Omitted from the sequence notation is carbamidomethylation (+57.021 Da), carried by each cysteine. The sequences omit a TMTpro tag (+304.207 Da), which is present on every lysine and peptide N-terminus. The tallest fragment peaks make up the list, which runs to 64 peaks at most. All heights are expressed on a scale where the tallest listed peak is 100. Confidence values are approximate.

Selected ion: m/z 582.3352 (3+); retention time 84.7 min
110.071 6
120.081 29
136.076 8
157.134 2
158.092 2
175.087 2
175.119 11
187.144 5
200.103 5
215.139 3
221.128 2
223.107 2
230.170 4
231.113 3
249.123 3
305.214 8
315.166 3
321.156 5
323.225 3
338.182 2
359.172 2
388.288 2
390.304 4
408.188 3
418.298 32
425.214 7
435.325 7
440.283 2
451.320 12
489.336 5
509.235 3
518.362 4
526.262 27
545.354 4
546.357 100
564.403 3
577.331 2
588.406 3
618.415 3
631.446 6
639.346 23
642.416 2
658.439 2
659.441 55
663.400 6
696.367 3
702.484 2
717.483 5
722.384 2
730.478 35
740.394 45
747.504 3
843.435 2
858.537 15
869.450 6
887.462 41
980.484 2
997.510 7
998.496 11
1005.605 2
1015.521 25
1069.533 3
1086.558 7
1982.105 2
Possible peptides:
1. LQLAQFTITSYR (secure, 99%)
Mods: only the fixed ones; Calculated monoisotopic mass: 1743.9844 Da; Precursor mass error: -0.4 ppm; Explained intensity: 85%; Protein match: Gamma-aminobutyric acid receptor subunit delta (Gabrd, P18506); Protein's organism: Rattus norvegicus; Observed mass: 1743.984 Da; Residues whose order the peaks leave open: none
Annotation:
mz,ion
546.36,b(2)
659.44,b(3)
740.39,y(6)
887.46,y(7)
730.48,b(4)
418.30,b(1)
120.08,imm(F)
526.26,y(4)
1015.52,y(8)
639.35,y(5)
858.54,b(5)
175.12,y(1)
998.50,y(8)-NH3
305.21,tag ion
136.08,imm(Y)
425.21,y(3)
1086.56,y(9)
997.51,y(8)-H2O
631.45,a(3)
869.45,y(7)-H2O
200.10,internal AQ
187.14,internal TI-CO
321.16,y(2)-NH3
390.30,a(1)
518.36,a(2)
231.11,internal FT-H2O
509.24,y(4)-NH3
1069.53,y(9)-NH3
215.14,internal TI
408.19,y(3)-NH3
249.12,internal FT
158.09,y(1)-NH3
702.48,a(4)
642.42,b(3)-NH3
221.13,internal FT-CO
338.18,y(2)
722.38,y(6)-H2O
1005.61,b(6)

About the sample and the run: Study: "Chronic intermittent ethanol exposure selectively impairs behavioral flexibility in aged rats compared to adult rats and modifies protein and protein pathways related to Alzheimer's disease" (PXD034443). The biological material was derived from Rattus norvegicus. Sample conditions: material: hippocampus; time: young adult (8 weeks old at start); tmt mix: ethanol gavage and water gavage rats; fraction: 21. The protein sample was treated with trypsin for digestion. The measurements were made on Q Exactive HF.